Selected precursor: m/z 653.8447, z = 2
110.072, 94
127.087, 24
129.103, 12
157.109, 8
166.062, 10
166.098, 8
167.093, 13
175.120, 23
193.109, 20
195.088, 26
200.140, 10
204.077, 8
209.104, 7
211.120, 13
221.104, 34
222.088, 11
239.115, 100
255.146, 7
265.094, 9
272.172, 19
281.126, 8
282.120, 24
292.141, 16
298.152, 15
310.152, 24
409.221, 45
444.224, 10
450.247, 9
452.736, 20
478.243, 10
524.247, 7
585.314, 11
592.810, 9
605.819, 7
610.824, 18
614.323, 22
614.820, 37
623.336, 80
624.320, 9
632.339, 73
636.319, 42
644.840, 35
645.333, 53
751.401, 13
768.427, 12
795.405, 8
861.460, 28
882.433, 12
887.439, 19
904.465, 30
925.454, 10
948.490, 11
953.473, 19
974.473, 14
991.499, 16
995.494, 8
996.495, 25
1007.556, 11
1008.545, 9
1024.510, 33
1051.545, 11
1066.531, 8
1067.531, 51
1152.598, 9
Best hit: not identified
Neutral mass: 1305.675 Da

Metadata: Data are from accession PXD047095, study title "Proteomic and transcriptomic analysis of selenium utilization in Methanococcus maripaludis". The sample analysed here came from Methanococcus maripaludis. The digesting enzyme was trypsin. Spectra from Q Exactive, fragmentation method HCD.